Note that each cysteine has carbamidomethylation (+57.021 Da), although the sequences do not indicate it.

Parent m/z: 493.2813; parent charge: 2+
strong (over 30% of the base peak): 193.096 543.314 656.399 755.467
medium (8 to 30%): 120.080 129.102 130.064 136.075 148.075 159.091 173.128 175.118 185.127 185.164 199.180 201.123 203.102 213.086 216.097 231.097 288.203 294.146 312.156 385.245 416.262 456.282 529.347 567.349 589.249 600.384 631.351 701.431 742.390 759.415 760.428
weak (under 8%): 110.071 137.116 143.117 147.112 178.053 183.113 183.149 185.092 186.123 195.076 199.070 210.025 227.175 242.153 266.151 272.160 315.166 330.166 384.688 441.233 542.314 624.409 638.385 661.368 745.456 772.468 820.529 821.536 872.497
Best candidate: ETVLSALSR[Label:13C(6)15N(4)]
P(correct): 99%
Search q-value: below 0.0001 | Taxon: Homo sapiens | Measured neutral mass: 984.548 Da
Fragment matches: y1 (185.127), y2 (272.160), y3 (385.245), y4 (456.282), y5 (543.314), y6 (656.399), y7 (755.467), b2 (231.097), b3 (330.166), y6-H2O (638.385), b2-H2O (213.086), b3-H2O (312.156), a2 (203.102)

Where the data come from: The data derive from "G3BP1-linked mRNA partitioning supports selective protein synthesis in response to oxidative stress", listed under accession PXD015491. Sample from Homo sapiens. SILAC (13C6-Arg, D4-Lys); APEX-G3BP1 or empty-vector APEX biotin-tyramide/H2O2 proximity labelling; streptavidin bead pull-down; light and heavy pull-downs mixed; Orbitrap Fusion Lumos LC-MS/MS. Sample details: strain: PC-3; material: cells; extract: streptavidin pull-down of APEX-biotinylated proteins; silac mix: light empty-vector APEX control and heavy APEX-G3BP1. Digestion protease: trypsin. Fragmentation: HCD; instrument: Orbitrap Fusion Lumos.